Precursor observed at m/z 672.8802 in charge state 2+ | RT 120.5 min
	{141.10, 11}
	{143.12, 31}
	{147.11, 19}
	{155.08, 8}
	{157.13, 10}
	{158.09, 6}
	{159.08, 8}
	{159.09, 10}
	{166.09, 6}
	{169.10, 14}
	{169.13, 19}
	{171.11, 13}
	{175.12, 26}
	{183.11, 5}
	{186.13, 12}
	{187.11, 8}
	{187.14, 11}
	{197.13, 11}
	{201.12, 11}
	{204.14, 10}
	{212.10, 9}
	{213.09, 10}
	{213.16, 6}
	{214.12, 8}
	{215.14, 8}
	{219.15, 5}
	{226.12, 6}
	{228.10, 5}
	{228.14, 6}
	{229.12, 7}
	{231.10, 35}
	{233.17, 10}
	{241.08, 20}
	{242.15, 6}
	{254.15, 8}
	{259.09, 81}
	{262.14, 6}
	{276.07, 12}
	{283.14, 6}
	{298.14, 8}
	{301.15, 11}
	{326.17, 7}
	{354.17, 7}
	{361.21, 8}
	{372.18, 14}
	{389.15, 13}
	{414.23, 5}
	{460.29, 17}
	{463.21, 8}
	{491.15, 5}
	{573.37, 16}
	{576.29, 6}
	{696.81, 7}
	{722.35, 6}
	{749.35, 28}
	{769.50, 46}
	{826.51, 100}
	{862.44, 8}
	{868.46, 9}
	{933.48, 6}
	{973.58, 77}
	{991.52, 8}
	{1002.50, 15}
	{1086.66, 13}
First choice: EEIFGPVLSVVR (confident)
Chemical formula: C62H101N15O18 | Error: +0.7 ppm | Backbone bonds with an ion: 7 of 11 | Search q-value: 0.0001 | Organism: Cupriavidus metallidurans | Neutral mass: 1343.746 Da
Explained peaks:
| m/z | ion |
|---|---|
| 826.51 | y8 |
| 259.09 | b2 |
| 973.58 | y9 |
| 769.50 | y7 |
| 231.10 | a2 |
| 175.12 | y1 |
| 241.08 | b2-18 |
| 169.13 | int. PV-28 |
| 460.29 | y4 |
| 573.37 | y5 |
| 169.10 | int. SV-18 |
| 372.18 | b3 |
| 1086.66 | y10 |
| 197.13 | int. PV |
| 201.12 | int. LS |
| 254.15 | int. GPV |
| 155.08 | int. GP |
| 187.11 | int. SV |
| 354.17 | b3-18 |
| 213.16 | int. VL |
| 158.09 | y1-17 |
| 183.11 | int. LS-18 |

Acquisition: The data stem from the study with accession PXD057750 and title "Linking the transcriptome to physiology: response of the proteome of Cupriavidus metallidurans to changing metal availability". The sample derives from Cupriavidus metallidurans CH34. Enzyme: trypsin. Tandem mass spectra were obtained on Orbitrap Exploris 480 by means of HCD fragmentation.